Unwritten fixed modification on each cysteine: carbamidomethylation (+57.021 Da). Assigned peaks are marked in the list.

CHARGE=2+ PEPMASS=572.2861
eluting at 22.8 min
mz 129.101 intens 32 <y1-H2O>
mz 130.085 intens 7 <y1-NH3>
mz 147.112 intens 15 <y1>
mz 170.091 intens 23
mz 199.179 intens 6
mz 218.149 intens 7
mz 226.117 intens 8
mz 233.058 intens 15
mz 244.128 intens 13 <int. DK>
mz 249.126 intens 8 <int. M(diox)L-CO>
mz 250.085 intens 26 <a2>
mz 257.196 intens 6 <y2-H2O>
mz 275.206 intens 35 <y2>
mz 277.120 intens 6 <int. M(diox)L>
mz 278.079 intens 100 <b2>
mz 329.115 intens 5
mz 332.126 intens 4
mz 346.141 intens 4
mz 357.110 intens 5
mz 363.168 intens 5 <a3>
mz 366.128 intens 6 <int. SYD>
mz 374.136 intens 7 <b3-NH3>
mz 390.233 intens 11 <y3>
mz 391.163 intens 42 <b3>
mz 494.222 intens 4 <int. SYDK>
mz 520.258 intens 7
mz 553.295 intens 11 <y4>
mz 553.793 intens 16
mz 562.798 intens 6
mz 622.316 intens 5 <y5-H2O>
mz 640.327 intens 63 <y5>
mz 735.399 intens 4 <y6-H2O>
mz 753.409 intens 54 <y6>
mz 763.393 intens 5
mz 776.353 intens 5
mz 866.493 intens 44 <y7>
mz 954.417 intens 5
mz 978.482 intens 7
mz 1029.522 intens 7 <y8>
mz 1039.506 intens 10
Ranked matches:
* NM(diox)LISYDKK 0.90
Chemical formula: C49H82N12O17S; Calculated mass: 1142.5642 Da; Mass error: -5.7 ppm; Explained intensity: 79%; Species: Flavobacterium johnsoniae; Observed mass: 1142.558 Da; Residues the ladder does not order: none

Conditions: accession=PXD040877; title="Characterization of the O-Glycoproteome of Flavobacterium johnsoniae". Source organism: Flavobacterium johnsoniae UW101. The sample: strain: UW101; material: soluble fraction; extract: SDS-PAGE gel bands, trypsin digest. The proteins had been digested by trypsin. Source instrument: Orbitrap Fusion Lumos.